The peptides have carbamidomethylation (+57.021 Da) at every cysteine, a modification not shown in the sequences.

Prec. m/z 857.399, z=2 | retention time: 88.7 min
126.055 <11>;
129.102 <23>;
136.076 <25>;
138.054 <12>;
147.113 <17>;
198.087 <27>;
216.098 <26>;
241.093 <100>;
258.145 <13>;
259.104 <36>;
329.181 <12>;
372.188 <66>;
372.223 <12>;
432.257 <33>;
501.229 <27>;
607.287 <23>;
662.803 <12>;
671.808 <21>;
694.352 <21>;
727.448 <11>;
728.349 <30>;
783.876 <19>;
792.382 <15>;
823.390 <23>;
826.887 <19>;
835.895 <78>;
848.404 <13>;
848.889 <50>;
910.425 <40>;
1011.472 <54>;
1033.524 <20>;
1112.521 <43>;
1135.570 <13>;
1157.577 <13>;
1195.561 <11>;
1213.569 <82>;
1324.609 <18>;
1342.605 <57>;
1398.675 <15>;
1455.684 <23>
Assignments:
147.113  y1
432.257  y3
694.352  y5
823.390  y6
910.425  y7
1011.472  y8
1112.521  y9
1213.569  y10
607.287  y10++
1342.605  y11
671.808  y11++
1455.684  y12
728.349  y12++
792.382  y13++
259.104  b2
372.188  b3
501.229  b4
129.102  y1-H2O
258.145  y2-H2O
1195.561  y10-H2O
1324.609  y11-H2O
662.803  y11-H2O++
241.093  b2-H2O
848.889  prec-NH3++
Sequence: (carb)-SQLETTTSEFDREK
Reliability: 90%
Mods: carbamylation on the N-terminus; Chemical formula: C70H112N20O30; Theoretical neutral mass: 1712.7853 Da; Intensity explained: 72%; Backbone bonds with an ion: 11 of 13; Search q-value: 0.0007; Observed mass: 1712.783 Da; Stretches of unproven order: F10-D11, R12-E13

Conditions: Conditions of this sample: organism: human gut microbiota; material: fecal microbes (stool). Digested with trypsin. Mass spectrometer Orbitrap Fusion, fragmentation HCD.